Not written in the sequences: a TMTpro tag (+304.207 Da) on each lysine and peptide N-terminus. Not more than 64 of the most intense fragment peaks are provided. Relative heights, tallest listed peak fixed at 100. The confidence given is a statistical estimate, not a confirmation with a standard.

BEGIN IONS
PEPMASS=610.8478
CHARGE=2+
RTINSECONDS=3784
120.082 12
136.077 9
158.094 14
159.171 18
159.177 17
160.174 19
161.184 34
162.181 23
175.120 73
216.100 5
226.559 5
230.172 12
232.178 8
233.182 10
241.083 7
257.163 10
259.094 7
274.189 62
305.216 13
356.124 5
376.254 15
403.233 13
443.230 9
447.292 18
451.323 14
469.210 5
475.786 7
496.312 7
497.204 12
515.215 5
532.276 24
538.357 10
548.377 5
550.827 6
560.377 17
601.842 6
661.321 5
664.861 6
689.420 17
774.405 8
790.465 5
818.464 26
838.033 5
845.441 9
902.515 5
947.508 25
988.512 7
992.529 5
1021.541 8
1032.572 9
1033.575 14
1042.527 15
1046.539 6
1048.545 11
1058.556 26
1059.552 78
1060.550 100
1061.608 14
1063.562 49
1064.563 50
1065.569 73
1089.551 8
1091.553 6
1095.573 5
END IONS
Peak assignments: y1 = 175.120, y2 = 274.189, y3 = 403.233, y4 = 532.276, y5 = 661.321, y6 = 774.405, y7 = 845.441, b1 = 376.254, b2 = 447.292, b3 = 560.377, b4 = 689.420, b5 = 818.464, b6 = 947.508, y1-NH3 = 158.094, y2-NH3 = 257.163, a5 = 790.465, prec-H2O^2+ = 601.842, tag ion = 305.216
Likeliest peptide: AALEEEVR [near certain]
Precursor error: +6.3 ppm
Explained intensity: 32%
Bond coverage: 7 of 7
From protein: Signal-induced proliferation-associated protein 1 (Sipa1, P46062)
Protein positions: 995-1002
Protein's organism: Mus musculus
Neutral mass: 1219.681 Da

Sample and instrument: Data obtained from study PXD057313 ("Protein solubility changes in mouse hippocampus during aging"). Sample origin: Mus musculus. Cleaved with trypsin. The peptide ions were fragmented by HCD; the mass spectrometer was Orbitrap Exploris 480.